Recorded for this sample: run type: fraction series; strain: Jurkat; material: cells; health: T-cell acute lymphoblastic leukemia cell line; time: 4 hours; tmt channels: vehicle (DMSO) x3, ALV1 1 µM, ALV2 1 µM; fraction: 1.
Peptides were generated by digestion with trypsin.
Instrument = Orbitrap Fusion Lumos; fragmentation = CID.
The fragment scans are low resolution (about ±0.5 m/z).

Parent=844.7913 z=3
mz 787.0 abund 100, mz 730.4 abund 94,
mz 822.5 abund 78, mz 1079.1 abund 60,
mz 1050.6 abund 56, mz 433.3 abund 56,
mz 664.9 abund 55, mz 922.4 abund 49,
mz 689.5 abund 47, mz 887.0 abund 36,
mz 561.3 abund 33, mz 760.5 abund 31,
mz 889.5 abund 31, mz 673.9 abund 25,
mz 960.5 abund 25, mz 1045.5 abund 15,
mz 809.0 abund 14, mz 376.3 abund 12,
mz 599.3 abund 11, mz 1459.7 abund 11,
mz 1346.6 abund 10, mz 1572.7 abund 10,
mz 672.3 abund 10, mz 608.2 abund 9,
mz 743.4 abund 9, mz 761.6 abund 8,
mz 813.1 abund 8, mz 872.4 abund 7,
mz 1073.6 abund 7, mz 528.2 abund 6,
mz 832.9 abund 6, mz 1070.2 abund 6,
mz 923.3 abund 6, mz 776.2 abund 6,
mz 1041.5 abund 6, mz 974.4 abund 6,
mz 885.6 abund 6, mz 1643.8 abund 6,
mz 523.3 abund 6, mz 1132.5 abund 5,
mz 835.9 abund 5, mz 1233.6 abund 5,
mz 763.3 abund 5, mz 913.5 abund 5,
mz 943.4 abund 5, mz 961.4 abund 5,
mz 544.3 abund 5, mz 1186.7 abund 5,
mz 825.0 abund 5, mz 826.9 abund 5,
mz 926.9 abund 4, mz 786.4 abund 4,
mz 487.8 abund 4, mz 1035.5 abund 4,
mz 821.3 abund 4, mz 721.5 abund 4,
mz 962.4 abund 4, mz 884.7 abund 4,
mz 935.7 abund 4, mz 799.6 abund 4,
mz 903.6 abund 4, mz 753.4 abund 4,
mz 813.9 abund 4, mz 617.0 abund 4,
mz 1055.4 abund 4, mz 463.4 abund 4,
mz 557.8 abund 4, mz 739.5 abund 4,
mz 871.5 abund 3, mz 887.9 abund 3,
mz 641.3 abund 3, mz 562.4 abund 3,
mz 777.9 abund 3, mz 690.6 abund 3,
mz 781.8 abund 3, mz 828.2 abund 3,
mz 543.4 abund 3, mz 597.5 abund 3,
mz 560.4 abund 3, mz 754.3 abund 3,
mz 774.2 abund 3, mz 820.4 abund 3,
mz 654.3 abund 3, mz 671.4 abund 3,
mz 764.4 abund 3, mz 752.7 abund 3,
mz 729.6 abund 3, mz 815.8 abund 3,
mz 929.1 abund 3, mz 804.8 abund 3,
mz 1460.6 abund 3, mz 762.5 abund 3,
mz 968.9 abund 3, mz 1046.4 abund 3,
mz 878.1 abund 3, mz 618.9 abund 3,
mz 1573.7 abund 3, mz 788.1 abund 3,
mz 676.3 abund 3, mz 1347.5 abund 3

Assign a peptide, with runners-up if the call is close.
1. [TMT6plex]-EGTQEEAASTLLLAEAQQGK[TMT6plex], 0.99

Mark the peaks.
376.3  y1
433.3  y2
561.3  y3
689.5  y4
760.5  y5
889.5  y6
960.5  y7
1073.6  y8
1186.7  y9
974.4  b7
1045.5  b8
1132.5  b9
1233.6  b10
1346.6  b11
673.9  b11²⁺
1459.7  b12
730.4  b12²⁺
1572.7  b13
787.0  b13²⁺
822.5  b14²⁺
887.0  b15²⁺
922.4  b16²⁺
1050.6  b18²⁺
1079.1  b19²⁺
544.3  y3-NH3
671.4  y4-H2O
672.3  y4-NH3
743.4  y5-NH3
872.4  y6-NH3
608.2  b10-H2O²⁺
664.9  b11-H2O²⁺
562.4  y3+i
690.6  y4+i
761.6  y5+i
961.4  y7+i
1046.4  b8+i
1347.5  b11+i
1460.6  b12+i
1573.7  b13+i

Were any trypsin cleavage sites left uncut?
Count: 0.

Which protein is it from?
GH3 domain-containing protein (GHDC, Q8N2G8), residues 328 to 347.